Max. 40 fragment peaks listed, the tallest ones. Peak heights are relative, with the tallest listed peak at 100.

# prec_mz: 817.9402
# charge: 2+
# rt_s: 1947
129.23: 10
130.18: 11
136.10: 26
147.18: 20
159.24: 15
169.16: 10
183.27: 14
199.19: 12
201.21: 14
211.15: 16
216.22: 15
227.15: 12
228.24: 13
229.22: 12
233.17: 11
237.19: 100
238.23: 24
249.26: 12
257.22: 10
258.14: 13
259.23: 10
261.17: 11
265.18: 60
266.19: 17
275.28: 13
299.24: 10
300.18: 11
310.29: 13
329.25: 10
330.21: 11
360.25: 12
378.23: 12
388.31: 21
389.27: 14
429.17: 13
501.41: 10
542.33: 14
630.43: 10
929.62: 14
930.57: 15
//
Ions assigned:
y1-NH3	130.18
Y immonium	136.10
y1	147.18
a2	237.19
y2-H2O	257.22
b2	265.18
y2	275.28
b3-H2O	360.25
b3	378.23
y3	388.31
y4	501.41
y5	630.43
y8	929.62
Best hit: TYLSQIGNQEILQK
Confidence: 0.99
PTMs: none | Formula: C72H119N19O24 | Monoisotopic mass: 1633.8675 Da | Precursor mass error: -1.0 ppm | Bonds covered: 8 of 13 | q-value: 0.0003 | Protein match: Carnitine O-palmitoyltransferase 2, mitochondrial (LOC411473, A0A7M7R5J0) | Stretches of unproven order: T1-Y2, S4-I6, G7-Q9

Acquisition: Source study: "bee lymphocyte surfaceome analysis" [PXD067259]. The analysed material came from Apis mellifera. The sample: material: hemocytes; extract: cell-surface tryptic shaving peptides. The protein sample was treated with trypsin for digestion. Instrument = Orbitrap Exploris 240; fragmentation = HCD. Expect fragment mass errors of up to 0.5 m/z.